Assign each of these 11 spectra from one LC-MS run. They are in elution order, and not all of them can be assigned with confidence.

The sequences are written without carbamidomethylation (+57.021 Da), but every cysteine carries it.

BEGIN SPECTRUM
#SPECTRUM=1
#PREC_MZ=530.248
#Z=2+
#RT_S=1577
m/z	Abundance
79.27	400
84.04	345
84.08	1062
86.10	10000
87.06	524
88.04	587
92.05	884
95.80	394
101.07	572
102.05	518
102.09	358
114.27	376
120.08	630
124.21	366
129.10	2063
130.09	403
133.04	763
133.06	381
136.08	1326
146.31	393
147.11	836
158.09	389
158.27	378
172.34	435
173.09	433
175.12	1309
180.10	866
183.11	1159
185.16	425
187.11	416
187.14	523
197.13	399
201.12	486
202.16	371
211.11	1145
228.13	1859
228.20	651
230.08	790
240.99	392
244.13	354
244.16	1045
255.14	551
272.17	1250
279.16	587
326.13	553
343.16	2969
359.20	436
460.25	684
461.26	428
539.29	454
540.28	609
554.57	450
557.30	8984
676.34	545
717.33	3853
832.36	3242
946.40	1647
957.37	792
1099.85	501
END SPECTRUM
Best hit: LNN(deam)CPTSPR
Est. probability: 99%
Intensity explained: 65% | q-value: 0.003 | Observed mass: 1058.481 Da | Residues whose order the peaks leave open: none
Labelled peaks:
mz,ion
86.10,immonium L/I
87.06,immonium N
133.04,immonium C(cam)
158.09,y1-NH3
175.12,y1
211.11,b2-NH3
228.13,b2
230.08,int NN(deam)
255.14,y2-NH3
272.17,y2
279.16,y5²⁺
326.13,b3-NH3
343.16,b3
359.20,y3
460.25,y4
539.29,y5-H2O
540.28,y5-NH3
557.30,y5
717.33,y6
832.36,y7
946.40,y8

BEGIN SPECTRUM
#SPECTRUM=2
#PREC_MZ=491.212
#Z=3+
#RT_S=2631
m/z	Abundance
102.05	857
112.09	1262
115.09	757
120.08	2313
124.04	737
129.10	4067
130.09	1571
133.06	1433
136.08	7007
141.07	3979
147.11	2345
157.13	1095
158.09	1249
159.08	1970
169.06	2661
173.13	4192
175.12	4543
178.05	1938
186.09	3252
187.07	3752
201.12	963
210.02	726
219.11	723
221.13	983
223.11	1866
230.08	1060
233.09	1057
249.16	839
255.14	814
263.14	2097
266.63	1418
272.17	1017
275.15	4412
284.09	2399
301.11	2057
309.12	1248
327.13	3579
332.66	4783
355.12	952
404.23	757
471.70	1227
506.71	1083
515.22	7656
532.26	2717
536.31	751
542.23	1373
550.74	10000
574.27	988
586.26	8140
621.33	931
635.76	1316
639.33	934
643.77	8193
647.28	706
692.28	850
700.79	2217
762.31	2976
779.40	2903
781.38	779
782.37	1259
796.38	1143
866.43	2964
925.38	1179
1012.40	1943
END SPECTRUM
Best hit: ANDAASYDDW(diox)RR
Est. probability: 90%
Intensity explained: 63% | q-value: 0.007 | Observed mass: 1470.614 Da | Residues whose order the peaks leave open: Y7-D8, W10-R11
Labelled peaks:
mz,ion
112.09,immonium R-NH3
136.08,immonium Y
141.07,int AS-H2O
158.09,a2
159.08,int AS
169.06,b2-NH3
175.12,y1
186.09,b2
187.07,int DA
230.08,int ND
266.63,y3-NH3²⁺
275.15,y3²⁺
284.09,b3-NH3
301.11,b3
332.66,y4²⁺
355.12,b4-NH3
471.70,y6²⁺
515.22,y7²⁺
532.26,y3-NH3
550.74,y8²⁺
586.26,y9²⁺
643.77,y10²⁺
647.28,y4-NH3
692.28,y11-NH3²⁺
700.79,y11²⁺
762.31,y5-NH3
925.38,y6-NH3
1012.40,y7-NH3

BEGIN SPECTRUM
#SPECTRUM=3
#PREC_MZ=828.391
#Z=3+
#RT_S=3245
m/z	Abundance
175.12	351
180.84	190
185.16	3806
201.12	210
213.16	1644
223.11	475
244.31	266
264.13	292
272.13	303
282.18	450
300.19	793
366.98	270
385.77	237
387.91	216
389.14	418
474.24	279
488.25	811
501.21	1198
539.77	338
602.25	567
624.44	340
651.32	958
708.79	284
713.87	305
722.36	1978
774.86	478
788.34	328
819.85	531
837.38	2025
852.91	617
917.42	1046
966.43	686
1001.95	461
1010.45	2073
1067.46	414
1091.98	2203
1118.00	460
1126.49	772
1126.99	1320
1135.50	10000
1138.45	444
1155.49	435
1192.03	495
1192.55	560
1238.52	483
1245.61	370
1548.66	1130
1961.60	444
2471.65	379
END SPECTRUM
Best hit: VISYGEERPAAAGTNEDAYAQNR via the M+1 peak
Est. probability: 99%
Intensity explained: 75% | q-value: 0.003 | Observed mass: 2482.151 Da (M+1 peak) | Residues whose order the peaks leave open: G5-E6, P9-A12, G13-N15, A20-N22
Labelled peaks:
mz,ion
175.12,y1
185.16,a2
201.12,int IS
213.16,b2
272.13,y2-NH3
282.18,b3-H2O
300.19,b3
488.25,y4
651.32,y5
722.36,y6
774.86,y15²⁺
837.38,y7
852.91,y16²⁺
917.42,y17²⁺
966.43,y8
1001.95,y19-NH3²⁺
1010.45,y19²⁺
1091.98,y20²⁺
1126.49,y21-H2O²⁺
1126.99,y21-NH3²⁺
1135.50,y21²⁺
1192.03,y22²⁺
1238.52,y11

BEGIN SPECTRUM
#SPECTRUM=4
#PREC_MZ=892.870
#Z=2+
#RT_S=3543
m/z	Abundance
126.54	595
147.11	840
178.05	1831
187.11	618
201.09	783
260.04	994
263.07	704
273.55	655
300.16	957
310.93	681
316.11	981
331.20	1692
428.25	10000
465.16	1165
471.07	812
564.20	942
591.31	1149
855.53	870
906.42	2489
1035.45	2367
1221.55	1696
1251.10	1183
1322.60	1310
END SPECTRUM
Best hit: EAEDM(ox)TWEGEYPPSK
Est. probability: 90%
Intensity explained: 53% | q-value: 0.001 | Observed mass: 1783.725 Da | Residues whose order the peaks leave open: E1-A2, E3-W7, E8-E10, P13-S14
Labelled peaks:
mz,ion
147.11,y1
201.09,b2
263.07,int DM(ox)
316.11,int AED
331.20,y3
428.25,y4
591.31,y5
906.42,y8

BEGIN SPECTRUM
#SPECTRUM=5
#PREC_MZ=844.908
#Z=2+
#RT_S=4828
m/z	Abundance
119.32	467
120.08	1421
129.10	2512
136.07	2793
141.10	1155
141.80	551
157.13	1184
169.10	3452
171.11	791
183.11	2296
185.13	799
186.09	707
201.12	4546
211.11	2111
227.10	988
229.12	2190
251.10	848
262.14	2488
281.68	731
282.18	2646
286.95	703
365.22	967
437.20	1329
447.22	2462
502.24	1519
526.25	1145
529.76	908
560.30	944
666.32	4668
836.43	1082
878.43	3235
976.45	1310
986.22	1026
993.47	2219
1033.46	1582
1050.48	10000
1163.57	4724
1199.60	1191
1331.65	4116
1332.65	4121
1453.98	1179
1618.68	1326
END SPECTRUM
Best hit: EVEPALGN(deam)GNFLGQKD
Est. probability: 98%
Intensity explained: 77% | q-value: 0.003 | Observed mass: 1687.801 Da | Residues whose order the peaks leave open: E1-V2, P4-A5, G9-F11, G13-Q14, K15-D16
Labelled peaks:
mz,ion
120.08,immonium F
141.10,int PA-CO
157.13,int AL-CO
169.10,int PA
171.11,int LG
185.13,int AL
186.09,int GQ
201.12,a2
211.11,b2-H2O
227.10,int EP
229.12,b2
262.14,y2
282.18,int PAL
437.20,b4-H2O
447.22,y4
526.25,b5
560.30,y5
666.32,y13²⁺
878.43,y8
976.45,y9-NH3
993.47,y9
1033.46,y10-NH3
1050.48,y10
1163.57,y11
1331.65,y13
1332.65,y13 13C

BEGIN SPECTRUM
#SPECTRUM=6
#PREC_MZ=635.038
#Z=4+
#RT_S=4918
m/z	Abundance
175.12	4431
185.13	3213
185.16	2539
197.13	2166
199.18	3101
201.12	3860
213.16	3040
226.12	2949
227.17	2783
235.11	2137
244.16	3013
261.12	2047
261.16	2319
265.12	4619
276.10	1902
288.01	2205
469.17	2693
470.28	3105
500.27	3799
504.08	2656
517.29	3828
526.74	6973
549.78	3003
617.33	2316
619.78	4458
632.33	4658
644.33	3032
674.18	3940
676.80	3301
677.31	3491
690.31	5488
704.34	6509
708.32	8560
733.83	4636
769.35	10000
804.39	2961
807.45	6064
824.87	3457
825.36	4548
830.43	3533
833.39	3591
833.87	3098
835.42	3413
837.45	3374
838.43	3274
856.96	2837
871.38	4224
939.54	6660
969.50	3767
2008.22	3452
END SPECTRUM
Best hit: KAEDTYYQANNWAAYDDWRR via the M+1 peak
Est. probability: 99%
Intensity explained: 42% | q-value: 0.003 | Observed mass: 2536.123 Da (M+1 peak) | Residues whose order the peaks leave open: K1-Y6, A13-D16, W18-R19
Labelled peaks:
mz,ion
175.12,y1
500.27,y3-NH3
517.29,y3
526.74,y8²⁺
619.78,y9²⁺
632.33,y4
676.80,y10²⁺
677.31,y10²⁺ 13C
690.31,b6-H2O
708.32,b6
733.83,y11²⁺
769.35,y12²⁺
824.87,y13-NH3²⁺
825.36,y13-NH3²⁺ 13C
833.39,y13²⁺
871.38,b7

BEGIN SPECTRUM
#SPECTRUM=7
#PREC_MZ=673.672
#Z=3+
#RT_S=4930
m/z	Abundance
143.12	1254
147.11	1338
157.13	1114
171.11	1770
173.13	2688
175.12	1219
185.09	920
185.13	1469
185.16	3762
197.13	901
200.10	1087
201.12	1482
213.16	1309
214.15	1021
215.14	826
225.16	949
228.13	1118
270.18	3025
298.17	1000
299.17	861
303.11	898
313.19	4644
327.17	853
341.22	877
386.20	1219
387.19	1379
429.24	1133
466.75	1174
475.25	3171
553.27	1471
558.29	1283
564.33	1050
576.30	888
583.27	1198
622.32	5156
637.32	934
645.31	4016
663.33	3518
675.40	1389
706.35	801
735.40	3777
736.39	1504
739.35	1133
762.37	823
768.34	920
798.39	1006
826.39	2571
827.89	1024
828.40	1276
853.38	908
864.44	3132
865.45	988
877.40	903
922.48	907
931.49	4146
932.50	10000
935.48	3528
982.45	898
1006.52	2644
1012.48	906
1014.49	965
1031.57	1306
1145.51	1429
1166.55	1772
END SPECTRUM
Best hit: VAVVGGGPSGACAAEIFAQEK via the M+1 peak
Est. probability: 99%
Intensity explained: 35% | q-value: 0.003 | Observed mass: 2017.994 Da (M+1 peak) | Residues whose order the peaks leave open: V1-A2, V4-A11, A18-E20
Labelled peaks:
mz,ion
143.12,a2
147.11,y1
171.11,b2
270.18,b3
303.11,int ACA
313.19,int VVGG
386.20,y3-H2O
387.19,y3-NH3
475.25,y4
622.32,y5
735.40,y6
864.44,y7
935.48,y8
1006.52,y9
1012.48,b12
1166.55,y10

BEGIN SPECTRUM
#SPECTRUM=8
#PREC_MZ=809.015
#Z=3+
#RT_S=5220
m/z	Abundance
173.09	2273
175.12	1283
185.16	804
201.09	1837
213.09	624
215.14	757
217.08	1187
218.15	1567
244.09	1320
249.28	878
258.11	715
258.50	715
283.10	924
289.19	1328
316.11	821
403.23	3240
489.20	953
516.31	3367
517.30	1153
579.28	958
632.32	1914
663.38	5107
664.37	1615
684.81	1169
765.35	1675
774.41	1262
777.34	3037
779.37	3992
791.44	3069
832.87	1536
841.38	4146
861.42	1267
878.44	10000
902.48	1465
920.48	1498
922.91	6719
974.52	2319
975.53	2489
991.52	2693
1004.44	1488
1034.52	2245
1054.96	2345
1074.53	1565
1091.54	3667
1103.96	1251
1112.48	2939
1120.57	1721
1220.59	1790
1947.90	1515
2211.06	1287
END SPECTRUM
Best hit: AEDTYYQANNWASYDDWRR via the M+1 peak
Est. probability: 99%
Intensity explained: 32% | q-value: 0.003 | Observed mass: 2424.023 Da (M+1 peak) | Residues whose order the peaks leave open: A1-E2, A8-N9, N10-D15, W17-R18
Labelled peaks:
mz,ion
173.09,a2
175.12,y1
201.09,b2
316.11,b3
517.30,y3
632.32,y4
684.81,y10²⁺
777.34,y12²⁺
832.87,y13-NH3²⁺
841.38,y13²⁺
922.91,y14²⁺
1004.44,y15²⁺
1054.96,y16²⁺
1103.96,y17-NH3²⁺
1112.48,y17²⁺

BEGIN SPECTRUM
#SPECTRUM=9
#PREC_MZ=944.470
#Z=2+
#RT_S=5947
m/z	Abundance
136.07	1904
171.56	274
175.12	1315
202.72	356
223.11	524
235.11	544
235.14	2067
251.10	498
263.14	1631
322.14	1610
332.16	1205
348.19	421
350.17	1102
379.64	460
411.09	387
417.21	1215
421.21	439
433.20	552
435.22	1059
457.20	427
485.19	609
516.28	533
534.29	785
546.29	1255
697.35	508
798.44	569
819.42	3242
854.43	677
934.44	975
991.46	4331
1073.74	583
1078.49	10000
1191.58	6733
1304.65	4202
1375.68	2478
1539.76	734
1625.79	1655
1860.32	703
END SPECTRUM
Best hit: YVSYALLSGDSSVLED(me)R
Est. probability: 45%
Runners-up: YVSYALLSGDSSVLE(me)DR (45%)
Observed mass: 1886.925 Da
Labelled peaks for the leading candidate:
mz,ion
136.07,immonium Y
175.12,y1
223.11,int SY-CO
235.11,int YA
235.14,a2
251.10,int SY
263.14,b2
322.14,int SYA
332.16,b3-H2O
348.19,int YAL
350.17,b3
421.21,int VSYA
433.20,y3
435.22,int SYAL
546.29,y4
697.35,b6
819.42,y7
854.43,y16-NH3²⁺
934.44,y8
991.46,y9
1078.49,y10
1191.58,y11
1304.65,y12
1375.68,y13
1625.79,y15

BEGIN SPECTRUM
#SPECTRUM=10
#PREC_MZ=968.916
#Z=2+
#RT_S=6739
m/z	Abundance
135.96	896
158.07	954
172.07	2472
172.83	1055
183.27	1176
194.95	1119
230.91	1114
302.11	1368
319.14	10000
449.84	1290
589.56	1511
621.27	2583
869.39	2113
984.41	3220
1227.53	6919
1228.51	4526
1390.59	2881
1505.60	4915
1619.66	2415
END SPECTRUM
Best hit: no peptide assigned
Observed mass: 1935.817 Da

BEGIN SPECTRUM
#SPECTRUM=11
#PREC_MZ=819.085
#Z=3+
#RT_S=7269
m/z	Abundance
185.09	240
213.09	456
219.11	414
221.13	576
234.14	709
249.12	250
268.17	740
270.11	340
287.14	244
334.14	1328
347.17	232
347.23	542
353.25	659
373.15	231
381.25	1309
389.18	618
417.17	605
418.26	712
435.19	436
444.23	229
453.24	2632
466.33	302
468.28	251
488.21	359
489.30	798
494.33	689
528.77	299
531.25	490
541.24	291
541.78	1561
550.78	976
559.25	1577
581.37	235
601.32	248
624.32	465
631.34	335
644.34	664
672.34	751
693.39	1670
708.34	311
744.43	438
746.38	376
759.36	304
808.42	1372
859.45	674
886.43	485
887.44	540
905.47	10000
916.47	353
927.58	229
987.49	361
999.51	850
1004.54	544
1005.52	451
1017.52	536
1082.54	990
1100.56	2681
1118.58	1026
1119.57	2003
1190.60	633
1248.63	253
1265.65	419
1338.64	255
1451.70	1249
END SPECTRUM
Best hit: LPGAISFDGTQFSDIPDGFAALSK via the M+1 peak
Est. probability: 90%
Intensity explained: 43% | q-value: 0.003 | Observed mass: 2454.233 Da (M+1 peak) | Residues whose order the peaks leave open: L1-G3, A4-I15, G18-F19, S23-K24
Labelled peaks:
mz,ion
234.14,y2
268.17,b3
270.11,int PDG
287.14,int GTQ
347.17,int GFAA
347.23,y3
417.17,int PDGF
418.26,y4
444.23,y9-H2O²⁺
453.24,y9²⁺
488.21,int PDGFA
489.30,y5
559.25,int PDGFAA
693.39,y7
808.42,y8
905.47,y9

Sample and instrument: Metaproteomics of free-living bacterioplankton (0.2–3 µm) during a North Sea spring phytoplankton bloom, sampled at 7 am and 9 pm on three consecutive days to resolve semi-diurnal changes, plus single morning samples six days before and four days after to capture longer-term changes. Each filter was analysed in replicate by gel fractionation LC-MS/MS. Conditions of this sample: organism: bacterioplankton community (unclassified bacteria); material: seawater, 0.2-3 µm filter fraction (free-living bacteria); setting: coastal North Sea, 1 m depth, spring phytoplankton bloom; time: sampling day 7; time of day: 9 pm (late); fraction: gel slice 19. Protease: trypsin. Fragmentation by HCD; spectra measured on Q Exactive.